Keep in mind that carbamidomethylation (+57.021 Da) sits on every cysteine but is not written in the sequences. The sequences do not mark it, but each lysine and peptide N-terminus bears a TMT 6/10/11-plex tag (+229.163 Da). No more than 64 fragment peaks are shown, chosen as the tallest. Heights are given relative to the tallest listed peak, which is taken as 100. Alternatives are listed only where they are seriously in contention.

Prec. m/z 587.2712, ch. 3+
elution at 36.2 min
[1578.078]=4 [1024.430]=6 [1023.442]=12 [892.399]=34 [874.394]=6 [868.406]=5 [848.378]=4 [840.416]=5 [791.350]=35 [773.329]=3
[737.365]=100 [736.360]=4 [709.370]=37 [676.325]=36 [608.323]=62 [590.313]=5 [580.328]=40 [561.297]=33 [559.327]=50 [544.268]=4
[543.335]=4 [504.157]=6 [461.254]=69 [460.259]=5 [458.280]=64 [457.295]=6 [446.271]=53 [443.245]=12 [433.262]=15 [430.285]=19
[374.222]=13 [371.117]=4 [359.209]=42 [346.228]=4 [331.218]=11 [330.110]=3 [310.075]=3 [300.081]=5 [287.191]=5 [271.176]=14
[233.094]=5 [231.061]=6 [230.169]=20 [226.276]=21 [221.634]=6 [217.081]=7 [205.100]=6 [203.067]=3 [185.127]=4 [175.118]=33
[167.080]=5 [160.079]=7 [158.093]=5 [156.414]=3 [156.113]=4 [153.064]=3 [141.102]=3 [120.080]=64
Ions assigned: y1 +R 175.118, y4 +SAI 446.271, y5 +D 561.297, y6 +D 676.325, y7 +D 791.350, y8 +T 892.399, y9 +M 1023.442, b1 +G 287.191, b2 +S 374.222, b3 +S 461.254, b4 +F 608.323, b5 +E 737.365, b6 +M 868.406, y1-NH3 158.093, y2-NH3 271.176, y5-NH3 544.268, y8-H2O 874.394, b3-H2O 443.245, b4-H2O 590.313, a2 346.228, a3 433.262, a4 580.328, a5 709.370, a6 840.416, internal AI 185.127, internal DS 203.067, internal MT-CO 205.100, internal TD 217.081, internal DD 231.061, internal MT 233.094, F immonium 120.080, whole tag 230.169
Peptide call: GSSFEMTDDDSAIR
P(correct): 99%
Next best: nothing close
Modified residues: only the fixed ones
Precursor error: -0.9 ppm
Share of listed intensity explained: 72%
Bonds covered: 11 of 13
Residues whose order the peaks leave open: S11-I13

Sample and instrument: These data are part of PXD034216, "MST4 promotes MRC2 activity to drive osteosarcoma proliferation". The sample was sourced from Homo sapiens. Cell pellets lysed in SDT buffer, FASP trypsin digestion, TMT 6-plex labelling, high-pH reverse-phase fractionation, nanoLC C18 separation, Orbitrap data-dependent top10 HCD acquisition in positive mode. Sample conditions: strain: SaOS-2; material: osteosarcoma cells; tmt mix: MST4 overexpression and empty vector control, three replicates each. The proteins were cleaved with trypsin. Tandem mass spectra were obtained on Orbitrap Fusion by means of HCD fragmentation.